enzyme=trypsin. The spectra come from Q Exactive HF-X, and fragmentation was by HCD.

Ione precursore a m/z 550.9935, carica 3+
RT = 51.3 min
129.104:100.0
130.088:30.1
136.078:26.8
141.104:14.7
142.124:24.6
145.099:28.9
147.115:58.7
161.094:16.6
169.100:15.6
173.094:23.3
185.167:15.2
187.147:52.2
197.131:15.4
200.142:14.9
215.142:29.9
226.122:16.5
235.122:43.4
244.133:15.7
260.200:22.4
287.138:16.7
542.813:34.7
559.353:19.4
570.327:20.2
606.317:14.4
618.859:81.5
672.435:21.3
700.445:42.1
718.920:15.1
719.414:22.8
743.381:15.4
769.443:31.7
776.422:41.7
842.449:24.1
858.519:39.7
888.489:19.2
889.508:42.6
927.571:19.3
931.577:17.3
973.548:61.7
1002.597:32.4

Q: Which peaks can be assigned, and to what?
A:
  147.115 y(1) +K
  606.317 y(6)
  776.422 y(8) +GI
  889.508 y(9) +I
  1002.597 y(10) +L
  570.327 y(11)²⁺ +H
  618.859 y(12)²⁺ +P
  718.920 y(14)²⁺ +SL
  769.443 y(15)²⁺ +T
  215.142 b(2) +IT
  129.104 y(1)-H2O
  130.088 y(1)-NH3
  173.094 y(3)-H2O²⁺
  244.133 y(5)-H2O²⁺
  197.131 b(2)-H2O
  187.147 a(2)
  235.122 int. PH

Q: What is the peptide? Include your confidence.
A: ITSLPHLIGITAASEK, 99%
Probably co-isolated: KDWLAEVIK/2 at m/z 551.32, with y(2) 260.200, y(5) 559.353, y(6) 672.435, b(6) 743.381, b(7) 842.449, y(7) 858.519, y(8) 973.548